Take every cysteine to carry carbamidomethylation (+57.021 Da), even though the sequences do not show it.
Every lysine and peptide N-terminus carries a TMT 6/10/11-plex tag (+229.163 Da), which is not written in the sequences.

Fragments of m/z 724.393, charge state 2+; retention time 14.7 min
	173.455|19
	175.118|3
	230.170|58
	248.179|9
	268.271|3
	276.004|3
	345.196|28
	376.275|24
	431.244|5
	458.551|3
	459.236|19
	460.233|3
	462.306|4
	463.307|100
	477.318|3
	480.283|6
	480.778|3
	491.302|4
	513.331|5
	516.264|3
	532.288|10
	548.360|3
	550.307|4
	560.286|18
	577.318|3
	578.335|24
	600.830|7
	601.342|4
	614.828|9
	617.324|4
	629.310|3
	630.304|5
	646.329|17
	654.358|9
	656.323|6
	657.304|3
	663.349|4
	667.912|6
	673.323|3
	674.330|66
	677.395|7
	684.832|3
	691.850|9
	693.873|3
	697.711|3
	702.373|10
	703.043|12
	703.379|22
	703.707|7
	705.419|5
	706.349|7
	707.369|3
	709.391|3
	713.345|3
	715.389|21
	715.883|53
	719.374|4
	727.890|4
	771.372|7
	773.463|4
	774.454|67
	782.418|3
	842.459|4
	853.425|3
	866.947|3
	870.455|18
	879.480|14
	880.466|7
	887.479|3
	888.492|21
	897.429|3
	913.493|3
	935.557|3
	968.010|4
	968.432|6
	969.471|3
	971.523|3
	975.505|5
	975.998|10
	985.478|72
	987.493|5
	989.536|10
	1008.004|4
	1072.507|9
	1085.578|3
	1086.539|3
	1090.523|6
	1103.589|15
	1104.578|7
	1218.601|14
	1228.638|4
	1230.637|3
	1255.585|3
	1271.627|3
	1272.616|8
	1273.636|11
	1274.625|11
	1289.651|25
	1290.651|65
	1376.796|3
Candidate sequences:
1) DNTNPVDSK | almost certain, 99%
Elemental formula: C55[13C]8H104N14[15N]2O22 | Monoisotopic mass: 1446.7720 Da | Share of listed intensity explained: 58% | Backbone bonds with an ion: 8 of 8 | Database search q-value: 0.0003
Assigned peaks:
m/z 230.17: cleaved tag
m/z 345.20: b1
m/z 376.28: y1
m/z 431.24: a2
m/z 459.24: b2
m/z 463.31: y2
m/z 532.29: a3
m/z 560.29: b3
m/z 578.34: y3
m/z 646.33: a4
m/z 656.32: b4-18
m/z 657.30: b4-17
m/z 674.33: b4
m/z 677.40: y4
m/z 715.39: precursor-18^2
m/z 715.88: precursor-17^2
m/z 774.45: y5
m/z 842.46: a6
m/z 853.43: b6-17
m/z 870.46: b6
m/z 888.49: y6
m/z 985.48: b7
m/z 989.54: y7
m/z 1072.51: b8
m/z 1085.58: y8-18
m/z 1103.59: y8

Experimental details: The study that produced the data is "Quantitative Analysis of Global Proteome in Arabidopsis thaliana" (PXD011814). Sample organism: Arabidopsis thaliana. Experimental condition: material: seedling. Proteins were digested with trypsin. Peptides were fragmented with HCD and the spectra were recorded on Q Exactive.